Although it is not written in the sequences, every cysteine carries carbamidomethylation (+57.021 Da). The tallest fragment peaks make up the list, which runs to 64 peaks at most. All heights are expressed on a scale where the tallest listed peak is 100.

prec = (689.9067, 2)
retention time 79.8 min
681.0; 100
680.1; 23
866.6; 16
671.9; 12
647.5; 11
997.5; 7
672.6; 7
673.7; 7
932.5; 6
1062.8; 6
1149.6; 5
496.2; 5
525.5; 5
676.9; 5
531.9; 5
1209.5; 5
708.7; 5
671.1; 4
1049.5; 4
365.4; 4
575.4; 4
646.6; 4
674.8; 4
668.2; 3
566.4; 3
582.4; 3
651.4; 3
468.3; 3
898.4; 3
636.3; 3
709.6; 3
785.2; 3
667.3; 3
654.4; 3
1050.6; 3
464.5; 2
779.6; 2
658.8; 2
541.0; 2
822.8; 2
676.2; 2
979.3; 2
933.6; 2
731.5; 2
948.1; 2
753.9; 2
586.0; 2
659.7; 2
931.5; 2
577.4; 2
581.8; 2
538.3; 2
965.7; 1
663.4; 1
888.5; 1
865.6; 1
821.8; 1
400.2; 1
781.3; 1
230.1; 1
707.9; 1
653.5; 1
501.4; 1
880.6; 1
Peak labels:
y3 365.4
y4 464.5
y6 708.7
y7 779.6
y8 866.6
y10 1062.8
y10²⁺ 531.9
y11²⁺ 575.4
b6-H2O 582.4
b7-NH3 654.4
b9-NH3 898.4
b10-NH3 997.5
p-H2O²⁺ 681.0
y6 isotope 709.6
What it could be:
  QTSPVSAMLVLVK[+6.0201] (very strong)
Elemental formula: C55[13C]6H109N15O18S; Calculated mass: 1377.7997 Da; Cleavages seen: 7 of 12; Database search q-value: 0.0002; From protein: EGF-containing fibulin-like extracellular matrix protein 1 (Efemp1, Q8BPB5); Residues: 441-453; Organism: Mus musculus; Stretches of unproven order: Q1-T2, P4-V5, M8-L9, L11-K13

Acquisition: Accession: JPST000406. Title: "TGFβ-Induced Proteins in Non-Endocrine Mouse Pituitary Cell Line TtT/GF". Sample from Mus musculus. Sample details: strain: TtT/GF; material: cultured cells; silac mix: vehicle (light) and SB431542 TGFβ receptor I inhibitor (heavy); fraction: fraction 19. The digestion used trypsin. For these measurements the instrument was LTQ Orbitrap. Low-resolution MS/MS; allow 0.5 m/z on fragment masses.